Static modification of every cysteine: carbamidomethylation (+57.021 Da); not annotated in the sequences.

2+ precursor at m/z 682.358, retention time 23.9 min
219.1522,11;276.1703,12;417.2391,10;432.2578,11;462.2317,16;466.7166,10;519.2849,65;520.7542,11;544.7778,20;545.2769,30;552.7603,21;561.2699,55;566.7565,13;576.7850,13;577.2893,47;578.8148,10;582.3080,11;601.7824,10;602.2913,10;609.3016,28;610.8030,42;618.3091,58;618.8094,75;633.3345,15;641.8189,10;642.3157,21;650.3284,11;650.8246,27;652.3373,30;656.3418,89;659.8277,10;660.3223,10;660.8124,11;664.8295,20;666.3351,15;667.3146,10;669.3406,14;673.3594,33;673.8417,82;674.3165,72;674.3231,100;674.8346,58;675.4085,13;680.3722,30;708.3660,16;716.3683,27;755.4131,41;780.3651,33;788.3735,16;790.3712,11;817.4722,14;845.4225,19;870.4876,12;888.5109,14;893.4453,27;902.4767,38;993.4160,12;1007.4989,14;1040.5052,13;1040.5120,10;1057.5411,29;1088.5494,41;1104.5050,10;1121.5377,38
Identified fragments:
y6 656.3418
precursor-NH3²⁺ 673.8417
y11²⁺+i 618.8094
y5 519.2849
y11²⁺ 618.3091
y7 755.4131
y10 1088.5494
y8 902.4767
precursor-H2O²⁺ 673.3594
a6 680.3722
b5 609.3016
y10²⁺ 544.7778
b7 845.4225
b4 462.2317
b6 708.3660
b2 276.1703
y4 432.2578
First choice: KFGEFVHSLSGR [0.99]
PTMs: none | Calculated mass: 1362.7044 Da | Share of listed intensity explained: 40% | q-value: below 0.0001 | Order not shown by the fragments: G3-E4, L9-R12

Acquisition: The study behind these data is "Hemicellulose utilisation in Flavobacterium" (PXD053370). Sample species: Flavobacterium sp. F52. Conditions of this sample: strain: DSM2064 (UW101); material: whole cells; medium: minimal A medium with glucose. Digestion enzyme: trypsin. Instrument for these spectra: Orbitrap Fusion.